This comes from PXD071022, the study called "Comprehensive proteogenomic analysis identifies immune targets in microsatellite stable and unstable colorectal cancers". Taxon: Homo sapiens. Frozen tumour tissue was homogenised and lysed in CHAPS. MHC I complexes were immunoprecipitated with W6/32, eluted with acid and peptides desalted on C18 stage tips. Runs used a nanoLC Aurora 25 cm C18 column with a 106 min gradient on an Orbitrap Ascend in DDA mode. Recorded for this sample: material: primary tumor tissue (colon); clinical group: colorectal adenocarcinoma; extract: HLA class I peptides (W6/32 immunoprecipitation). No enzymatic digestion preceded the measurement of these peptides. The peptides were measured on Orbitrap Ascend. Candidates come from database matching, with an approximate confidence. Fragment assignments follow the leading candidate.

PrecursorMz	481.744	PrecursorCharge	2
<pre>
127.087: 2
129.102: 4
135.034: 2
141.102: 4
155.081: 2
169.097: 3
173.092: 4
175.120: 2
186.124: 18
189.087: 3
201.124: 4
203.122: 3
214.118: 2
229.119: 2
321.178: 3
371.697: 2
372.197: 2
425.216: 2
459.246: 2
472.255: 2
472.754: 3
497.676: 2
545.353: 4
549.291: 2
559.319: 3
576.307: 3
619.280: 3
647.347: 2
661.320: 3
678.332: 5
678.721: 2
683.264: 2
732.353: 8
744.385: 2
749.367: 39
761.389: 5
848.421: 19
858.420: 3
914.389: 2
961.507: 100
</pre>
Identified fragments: [(321.178, "y3"), (549.291, "y5"), (678.332, "y6"), (749.367, "y7"), (214.118, "b2"), (129.102, "y1-H2O"), (186.124, "a2")]
ID: NVAEVESSK - 99%
Modified residues: none | Elemental formula: C39H67N11O17 | Theoretical neutral mass: 961.4716 Da | Share of listed intensity explained: 26% | Backbone bonds with an ion: 4 of 8